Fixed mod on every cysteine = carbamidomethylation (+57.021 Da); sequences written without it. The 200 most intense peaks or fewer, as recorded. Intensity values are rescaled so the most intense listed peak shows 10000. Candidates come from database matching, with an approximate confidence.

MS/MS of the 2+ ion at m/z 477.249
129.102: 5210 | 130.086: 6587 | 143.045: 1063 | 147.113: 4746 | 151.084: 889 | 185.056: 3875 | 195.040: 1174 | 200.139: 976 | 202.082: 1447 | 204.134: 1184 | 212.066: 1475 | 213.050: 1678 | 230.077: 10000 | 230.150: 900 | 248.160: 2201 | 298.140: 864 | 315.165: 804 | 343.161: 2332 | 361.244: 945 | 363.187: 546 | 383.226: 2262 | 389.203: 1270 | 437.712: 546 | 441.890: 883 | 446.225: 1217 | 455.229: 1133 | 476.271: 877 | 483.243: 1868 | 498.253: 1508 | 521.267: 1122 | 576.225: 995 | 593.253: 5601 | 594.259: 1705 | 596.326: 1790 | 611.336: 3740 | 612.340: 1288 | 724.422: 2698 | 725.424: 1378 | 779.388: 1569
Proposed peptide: DNLYSLTK [very strong, 98%]
PTMs: none | Molecular formula: C42H68N10O15 | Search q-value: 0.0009
Fragment matches: y1-H2O (129.10), y1-NH3 (130.09), y1 (147.11), a2 (202.08), b2-H2O (212.07), b2-NH3 (213.05), b2 (230.08), y2-H2O (230.15), y2 (248.16), a3 (315.17), b3 (343.16), y3 (361.24), b5-NH3 (576.23), b5 (593.25), b5 iso1 (594.26), y5 (611.34), y5 iso1 (612.34), y6 (724.42), y6 iso1 (725.42)

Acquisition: Enzyme used for proteolysis: trypsin.